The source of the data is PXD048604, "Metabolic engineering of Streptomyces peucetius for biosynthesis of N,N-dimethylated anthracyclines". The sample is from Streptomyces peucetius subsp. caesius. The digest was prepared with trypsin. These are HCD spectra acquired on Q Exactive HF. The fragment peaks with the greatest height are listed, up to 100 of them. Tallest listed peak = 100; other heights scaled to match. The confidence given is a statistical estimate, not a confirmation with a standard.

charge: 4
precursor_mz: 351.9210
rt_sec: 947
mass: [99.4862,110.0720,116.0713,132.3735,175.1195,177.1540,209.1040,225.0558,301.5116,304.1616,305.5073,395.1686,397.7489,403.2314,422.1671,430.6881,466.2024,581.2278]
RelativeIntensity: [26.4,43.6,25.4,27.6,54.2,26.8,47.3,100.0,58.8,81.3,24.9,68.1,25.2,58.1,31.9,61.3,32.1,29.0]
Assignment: AHDEAHQAAAVER [0.99]
Modified residues: none; Calculated monoisotopic mass: 1403.6542 Da; Precursor error: +0.5 ppm; Share of listed intensity explained: 54%; Bond coverage: 7 of 12; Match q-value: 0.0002; Protein match: SDR family oxidoreductase (OGH68_05385, A0ABY6I1U5); Position in protein: 71-83; Species: Streptomyces peucetius; Precursor neutral mass: 1403.655 Da
Explained peaks: 110.0720 (imm(H)), 175.1195 (y1), 209.1040 (b2), 304.1616 (y2), 395.1686 (b7^2+), 403.2314 (y3), 430.6881 (b8^2+), 466.2024 (b9^2+)